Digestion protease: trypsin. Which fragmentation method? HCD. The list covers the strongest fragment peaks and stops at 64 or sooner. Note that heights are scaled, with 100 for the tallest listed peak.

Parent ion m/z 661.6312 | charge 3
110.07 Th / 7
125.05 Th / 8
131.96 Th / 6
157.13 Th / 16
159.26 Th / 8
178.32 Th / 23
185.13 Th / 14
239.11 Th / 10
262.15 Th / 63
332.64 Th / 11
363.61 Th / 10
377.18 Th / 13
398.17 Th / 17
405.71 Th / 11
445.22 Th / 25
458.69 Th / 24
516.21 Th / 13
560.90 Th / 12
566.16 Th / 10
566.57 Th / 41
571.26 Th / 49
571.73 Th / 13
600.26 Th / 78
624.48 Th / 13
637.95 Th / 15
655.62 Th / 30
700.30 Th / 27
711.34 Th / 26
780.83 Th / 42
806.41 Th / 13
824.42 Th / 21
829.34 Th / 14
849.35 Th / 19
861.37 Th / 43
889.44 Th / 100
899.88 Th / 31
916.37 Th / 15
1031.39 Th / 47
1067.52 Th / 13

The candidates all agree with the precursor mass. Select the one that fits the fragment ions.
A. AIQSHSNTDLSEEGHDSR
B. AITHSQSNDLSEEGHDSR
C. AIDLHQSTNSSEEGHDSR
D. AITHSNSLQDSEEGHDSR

It's D: AITHSNSLQDSEEGHDSR.

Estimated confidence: 99%
Assigned peaks: 110.07 (Imm-H); 157.13 (a2); 185.13 (b2); 239.11 (internal-TH); 262.15 (y2); 377.18 (y3); 458.69 (y8(2+)); 516.21 (y9(2+)); 566.57 (y15(3+)); 571.26 (y5); 571.73 (y10-NH3(2+)); 600.26 (y16(3+)); 637.95 (y17(3+)); 655.62 (parent-H2O(3+)); 700.30 (y6); 711.34 (b7); 780.83 (y14(2+)); 806.41 (b8-H2O); 824.42 (b8); 829.34 (y7); 849.35 (y15(2+)); 861.37 (b16(2+)); 899.88 (y16(2+)); 916.37 (y8); 1031.39 (y9); 1067.52 (b10)